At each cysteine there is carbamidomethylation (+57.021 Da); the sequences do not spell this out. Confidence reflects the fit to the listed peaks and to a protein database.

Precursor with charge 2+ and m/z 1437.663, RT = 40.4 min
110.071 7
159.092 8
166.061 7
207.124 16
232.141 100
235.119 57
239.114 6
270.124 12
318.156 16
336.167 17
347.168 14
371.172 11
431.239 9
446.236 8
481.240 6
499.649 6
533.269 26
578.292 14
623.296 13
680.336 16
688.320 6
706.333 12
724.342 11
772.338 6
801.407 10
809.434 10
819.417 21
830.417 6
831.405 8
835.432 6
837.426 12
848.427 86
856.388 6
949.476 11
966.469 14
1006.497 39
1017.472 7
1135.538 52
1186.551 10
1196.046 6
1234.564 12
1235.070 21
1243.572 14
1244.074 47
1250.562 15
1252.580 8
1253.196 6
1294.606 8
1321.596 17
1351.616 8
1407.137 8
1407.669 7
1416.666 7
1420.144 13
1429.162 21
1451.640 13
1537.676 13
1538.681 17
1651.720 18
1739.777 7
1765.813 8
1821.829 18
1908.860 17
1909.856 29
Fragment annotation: y2 = 232.141, y3 = 347.168, y4 = 446.236, y5 = 533.269, y6 = 680.336, y8 = 848.427, y9 = 949.476, y10 = 1006.497, y11 = 1135.538, y12 = 1250.562, y13 = 1321.596, y15 = 1537.676, y16 = 1651.720, y18 = 1821.829, y19 = 1908.860, y24²⁺ = 1243.572, b5 = 623.296, b6 = 724.342, b7 = 837.426, b8 = 966.469, b16 = 1739.777, y8-H2O = 830.417, y8-NH3 = 831.405, y24-H2O²⁺ = 1234.564, y24-NH3²⁺ = 1235.070, b2-H2O = 270.124, b3-H2O = 371.172, b6-H2O = 706.333, b7-H2O = 819.417, a7 = 809.434, parent-NH3²⁺ = 1429.162, internal PH-CO = 207.124, internal PH = 235.119, internal HT = 239.114, internal TPH-H2O = 318.156, internal TPH = 336.167, internal HTIE = 481.240, internal PHTIE = 578.292, Imm-H = 110.071, Imm-W = 159.092, y15 isotope = 1538.681, y19 isotope = 1909.856
Best hit: WTTPHTIESGLNSEADEGTPAFSVDGR
Reliability: 0.99
Molecular formula: C123H184N34O46; Explained intensity: 80%; Backbone bonds with an ion: 19 of 26; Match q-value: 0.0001; Neutral mass: 2873.311 Da; Order not fixed by the main ion series: W1-T3, P4-H5, G10-L11, S13-E14, P20-A21, G26-R27

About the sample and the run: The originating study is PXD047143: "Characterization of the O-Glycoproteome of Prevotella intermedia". Species of origin: Prevotella intermedia ATCC 25611 = DSM 20706. The sample: strain: ATCC 25611. The digesting enzyme was trypsin. The instrument used was Orbitrap Fusion Lumos.